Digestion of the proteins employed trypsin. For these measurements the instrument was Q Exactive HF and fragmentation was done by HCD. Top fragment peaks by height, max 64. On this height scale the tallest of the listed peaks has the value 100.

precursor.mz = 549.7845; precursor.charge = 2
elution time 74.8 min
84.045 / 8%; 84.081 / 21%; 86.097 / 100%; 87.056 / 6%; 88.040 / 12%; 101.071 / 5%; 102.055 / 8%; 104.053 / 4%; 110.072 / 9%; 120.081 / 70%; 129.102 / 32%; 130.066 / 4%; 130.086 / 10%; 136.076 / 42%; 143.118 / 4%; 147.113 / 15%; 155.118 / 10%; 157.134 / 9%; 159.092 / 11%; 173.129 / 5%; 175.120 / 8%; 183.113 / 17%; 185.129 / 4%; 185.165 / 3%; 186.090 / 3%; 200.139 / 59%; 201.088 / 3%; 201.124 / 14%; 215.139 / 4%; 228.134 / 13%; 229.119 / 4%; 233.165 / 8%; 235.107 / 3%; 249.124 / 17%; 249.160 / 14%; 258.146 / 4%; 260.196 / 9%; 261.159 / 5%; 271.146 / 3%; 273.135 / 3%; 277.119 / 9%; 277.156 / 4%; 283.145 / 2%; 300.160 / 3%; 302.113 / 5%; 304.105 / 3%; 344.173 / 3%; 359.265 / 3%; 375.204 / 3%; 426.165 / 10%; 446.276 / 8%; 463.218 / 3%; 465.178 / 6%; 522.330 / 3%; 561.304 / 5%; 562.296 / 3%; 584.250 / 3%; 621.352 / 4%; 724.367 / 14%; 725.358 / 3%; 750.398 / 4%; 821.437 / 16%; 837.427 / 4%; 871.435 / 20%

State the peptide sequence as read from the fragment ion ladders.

Precursor (2+) at m/z 549.7845: neutral mass 1097.554 Da.

Series: y; read from: C-terminus; start: water plus a proton (19.018):
y1 147.113: +128.095 = K
y2 260.196: +113.083 = L/I
y3 446.276: +186.080 = W
y4 561.304: +115.028 = D
y5 724.367: +163.063 = Y
y6 871.435: +147.068 = F
Last y ion to whole peptide (MH+): 227.13 = maybe A + R, or L/I + N, or Q + V; order not shown

b ladder, starting at 1.007 for a proton, read from the N-terminus:
b2 228.134: +227.127 = maybe A + R, or L/I + N, or Q + V; order not shown
b3 375.204: +147.070 = F

Reading, N- to C-terminus: <gap 227.127>FYDWLK (unresolved stretches are given as masses). L is written for L/I.

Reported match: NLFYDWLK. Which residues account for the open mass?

NL accounts for the 227.127 gap (calc. 227.127).
The whole peptide comes to 1097.555 Da, against 1097.554 measured.

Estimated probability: 0.99
Annotation: y1 +K 147.11; y2 +L 260.20; y3 +W 446.28; y4 +D 561.30; y5 +Y 724.37; y6 +F 871.44; b2 +NL 228.13; b3 +F 375.20; y1-H2O 129.10; y1-NH3 130.09; a1 87.06; a2 200.14; int(LF-CO) 233.17; int(LF) 261.16; int(DW) 302.11; int(FYD) 426.17; int(YDW) 465.18; imm K-NH3 84.08; imm L/I 86.10; imm D 88.04; imm F 120.08; imm Y 136.08; imm W 159.09